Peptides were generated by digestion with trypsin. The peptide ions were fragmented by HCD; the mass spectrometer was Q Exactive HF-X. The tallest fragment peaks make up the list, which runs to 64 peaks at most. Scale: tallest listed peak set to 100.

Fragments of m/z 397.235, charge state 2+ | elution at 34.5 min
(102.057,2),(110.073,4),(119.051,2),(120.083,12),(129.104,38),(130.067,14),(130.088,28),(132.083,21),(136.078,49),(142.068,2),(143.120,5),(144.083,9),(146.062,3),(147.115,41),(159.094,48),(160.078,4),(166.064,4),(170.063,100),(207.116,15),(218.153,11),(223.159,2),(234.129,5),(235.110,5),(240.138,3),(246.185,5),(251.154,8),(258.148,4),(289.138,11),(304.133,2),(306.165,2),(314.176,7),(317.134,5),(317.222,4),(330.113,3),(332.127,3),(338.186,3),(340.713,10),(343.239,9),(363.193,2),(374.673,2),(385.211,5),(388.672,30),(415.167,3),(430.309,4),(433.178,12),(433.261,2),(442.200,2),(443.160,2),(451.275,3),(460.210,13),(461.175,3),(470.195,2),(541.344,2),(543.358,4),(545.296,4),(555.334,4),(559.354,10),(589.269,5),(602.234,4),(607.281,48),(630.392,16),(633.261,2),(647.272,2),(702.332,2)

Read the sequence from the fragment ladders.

Precursor m/z = 397.235, charge = 2+, neutral mass = 792.455 Da.

Reading the y ions from the C-terminus, with water plus a proton (19.018) as the start:
y1 147.115: +128.097 = K
y2 246.185: +99.070 = V
y3 317.222: +71.037 = A
y4 430.309: +113.087 = L/I
y5 559.354: +129.045 = E
y6 630.392: +71.038 = A
Last y ion to whole peptide (MH+): 163.07 = Y

The matching peptide is YAELAVK; 792.438 Da is its calculated mass. These steps cannot tell L from I.

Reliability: 90%
Ion assignments: 102.057 is immonium E, 129.104 is y_1-H2O, 130.088 is y_1-NH3, 136.078 is immonium Y, 147.115 is y_1, 207.116 is a_2, 235.110 is b_2, 246.185 is y_2, 314.176 is int AEL, 317.222 is y_3, 385.211 is int AELA, 430.309 is y_4, 541.344 is y_5-H2O, 559.354 is y_5, 630.392 is y_6